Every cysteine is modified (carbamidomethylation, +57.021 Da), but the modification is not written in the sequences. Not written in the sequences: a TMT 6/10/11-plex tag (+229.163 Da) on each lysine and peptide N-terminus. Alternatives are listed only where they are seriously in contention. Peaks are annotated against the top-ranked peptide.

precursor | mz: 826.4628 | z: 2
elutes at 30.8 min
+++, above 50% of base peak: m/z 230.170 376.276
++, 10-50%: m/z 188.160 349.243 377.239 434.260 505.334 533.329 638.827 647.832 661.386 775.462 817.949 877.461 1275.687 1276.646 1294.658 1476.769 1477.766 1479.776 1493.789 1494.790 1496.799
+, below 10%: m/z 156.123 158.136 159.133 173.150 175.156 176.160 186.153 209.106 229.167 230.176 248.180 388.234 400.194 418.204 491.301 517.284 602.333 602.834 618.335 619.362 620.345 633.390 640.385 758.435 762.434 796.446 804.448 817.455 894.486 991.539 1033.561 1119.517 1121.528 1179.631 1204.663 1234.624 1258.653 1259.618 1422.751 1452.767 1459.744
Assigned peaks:
230.170: whole tag
349.243: a1
376.276: y1
377.239: b1
400.194: internal DRQ
434.260: b2
491.301: y2
505.334: a3
517.284: b7²⁺
533.329: b3
602.333: y3-NH3
619.362: y3
633.390: a4
638.827: b9²⁺
661.386: b4
758.435: y4-NH3
762.434: b5
775.462: y4
817.455: precursor-H2O²⁺
817.949: precursor-NH3²⁺
877.461: b6
991.539: y6
1033.561: b7
1259.618: b9-NH3
1275.687: y9
1276.646: b9
Possible peptides: {"FGVQTDRQDK": "99%"}
Monoisotopic mass: 1650.9095 Da; Explained intensity: 59%; Bond coverage: 9 of 9; Protein: Src substrate cortactin (CTTN, Q14247); Location: 236-245; Protein's organism: Homo sapiens; Precursor neutral mass: 1650.911 Da; Residues the ladder does not order: none

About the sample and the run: Organism(s): Homo sapiens. Conditions of this sample: run type: fraction series; material: cells; fraction: 5. Digestion enzyme: trypsin. Acquisition: HCD on Q Exactive HF.